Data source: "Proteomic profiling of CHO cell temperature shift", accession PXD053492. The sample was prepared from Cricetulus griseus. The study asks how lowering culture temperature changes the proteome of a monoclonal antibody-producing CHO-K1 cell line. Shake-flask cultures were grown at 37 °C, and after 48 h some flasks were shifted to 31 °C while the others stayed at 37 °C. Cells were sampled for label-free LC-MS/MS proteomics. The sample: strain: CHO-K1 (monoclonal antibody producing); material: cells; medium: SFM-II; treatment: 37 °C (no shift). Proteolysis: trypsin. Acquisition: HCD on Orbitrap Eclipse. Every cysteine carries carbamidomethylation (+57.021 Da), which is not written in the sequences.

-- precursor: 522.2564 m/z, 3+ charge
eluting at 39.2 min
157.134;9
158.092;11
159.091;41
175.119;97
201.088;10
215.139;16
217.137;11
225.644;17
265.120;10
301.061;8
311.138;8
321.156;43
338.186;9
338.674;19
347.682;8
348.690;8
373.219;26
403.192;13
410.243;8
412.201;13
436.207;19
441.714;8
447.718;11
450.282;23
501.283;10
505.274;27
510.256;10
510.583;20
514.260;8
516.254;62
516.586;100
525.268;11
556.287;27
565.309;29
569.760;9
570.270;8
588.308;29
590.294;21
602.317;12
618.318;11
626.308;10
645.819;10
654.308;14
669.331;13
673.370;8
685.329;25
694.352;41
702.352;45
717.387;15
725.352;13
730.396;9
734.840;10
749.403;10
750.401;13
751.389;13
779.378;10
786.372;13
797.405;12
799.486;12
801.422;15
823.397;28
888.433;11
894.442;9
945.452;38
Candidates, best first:
- QGKLDEAEEDFKR | 99%
Calculated monoisotopic mass: 1563.7529 Da; Error: -3.5 ppm; Explained intensity: 46%; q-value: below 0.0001
Fragment matches:
m/z 158.092: a2
m/z 175.119: y1
m/z 201.088: internal EA
m/z 225.644: y3++
m/z 338.674: y5-H2O++
m/z 347.682: y5++
m/z 403.192: y6-H2O++
m/z 410.243: b4-NH3
m/z 412.201: y6++
m/z 436.207: b8++
m/z 447.718: y7++
m/z 450.282: y3
m/z 516.254: prec-H2O+++
m/z 516.586: prec-NH3+++
m/z 525.268: b5-NH3
m/z 565.309: y4
m/z 569.760: y9++
m/z 626.308: y10++
m/z 654.308: b6-NH3
m/z 694.352: y5
m/z 725.352: b7-NH3
m/z 823.397: y6
m/z 894.442: y7